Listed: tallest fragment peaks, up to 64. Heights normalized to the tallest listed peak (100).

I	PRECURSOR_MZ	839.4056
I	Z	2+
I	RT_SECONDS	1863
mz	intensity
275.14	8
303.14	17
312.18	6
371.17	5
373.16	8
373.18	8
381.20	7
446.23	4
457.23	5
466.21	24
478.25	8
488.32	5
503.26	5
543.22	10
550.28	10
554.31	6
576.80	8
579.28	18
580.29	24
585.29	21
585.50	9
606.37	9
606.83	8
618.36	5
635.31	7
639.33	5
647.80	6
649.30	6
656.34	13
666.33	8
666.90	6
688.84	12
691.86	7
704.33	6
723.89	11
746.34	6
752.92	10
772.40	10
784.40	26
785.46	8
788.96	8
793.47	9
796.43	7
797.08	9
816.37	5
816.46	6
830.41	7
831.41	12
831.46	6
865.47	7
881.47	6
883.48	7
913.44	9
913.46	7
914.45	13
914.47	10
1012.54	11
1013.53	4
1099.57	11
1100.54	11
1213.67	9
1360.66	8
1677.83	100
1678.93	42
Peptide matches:
1. [Carbamidomethyl]-SSAYLSVEQAC[Carbamidomethyl]IHR (75%)
Annotated peaks:
ion	m/z
a3+	275.14
b3+	303.14
y2+	312.18
y7++	457.23
y9++	550.28
b5+	579.28
y4+	585.29
y5+	656.34
y6+	784.40
p-H2O++	830.41
y7+	913.44
p+	1677.83

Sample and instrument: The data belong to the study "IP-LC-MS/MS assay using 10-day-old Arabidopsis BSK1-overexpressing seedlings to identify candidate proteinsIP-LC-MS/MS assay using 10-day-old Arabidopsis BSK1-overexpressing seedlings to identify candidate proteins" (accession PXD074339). The sample analysed here came from Arabidopsis thaliana. The study seeks proteins that interact with the kinase BSK1 in Arabidopsis. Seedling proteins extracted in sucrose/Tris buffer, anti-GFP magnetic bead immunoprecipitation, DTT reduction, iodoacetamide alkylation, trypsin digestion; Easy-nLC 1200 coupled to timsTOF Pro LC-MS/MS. Proteins were subjected to digestion with trypsin. Acquired on timsTOF Pro with CID.